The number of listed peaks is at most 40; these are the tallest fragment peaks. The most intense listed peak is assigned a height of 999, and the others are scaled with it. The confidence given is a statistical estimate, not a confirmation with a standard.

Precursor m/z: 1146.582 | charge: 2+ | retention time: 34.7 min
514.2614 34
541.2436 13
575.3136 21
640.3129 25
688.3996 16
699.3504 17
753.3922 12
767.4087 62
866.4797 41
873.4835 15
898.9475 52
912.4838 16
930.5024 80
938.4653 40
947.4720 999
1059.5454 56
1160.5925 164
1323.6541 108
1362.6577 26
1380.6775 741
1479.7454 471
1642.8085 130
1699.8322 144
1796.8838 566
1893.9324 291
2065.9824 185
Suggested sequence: LIGS(fo)PPGYVGYTEGGQLTEAVR
Assignment confidence: fairly high
Alternative assignments: nothing close
Modifications: formylation on S4 | Calculated mass: 2291.1434 Da | Intensity explained: 95% | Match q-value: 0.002 | Observed mass: 2291.149 Da
Peaks accounted for: y(5) 575.3136 | y(6) 688.3996 | y(8) 873.4835 | y(17)++ 898.9475 | b(9) 912.4838 | y(9) 930.5024 | y(18)-H2O++ 938.4653 | y(18)++ 947.4720 | y(10) 1059.5454 | y(11) 1160.5925 | y(12) 1323.6541 | b(13) 1362.6577 | y(13) 1380.6775 | y(14) 1479.7454 | y(15) 1642.8085 | y(16) 1699.8322 | y(17) 1796.8838 | y(18) 1893.9324 | y(20) 2065.9824

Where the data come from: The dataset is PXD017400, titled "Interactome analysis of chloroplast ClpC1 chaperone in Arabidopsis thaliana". The sample originates from Arabidopsis thaliana. Recorded for this sample: material: rosette leaf, StrepTactin affinity eluate. Peptides were generated by digestion with trypsin. The instrument was Q Exactive.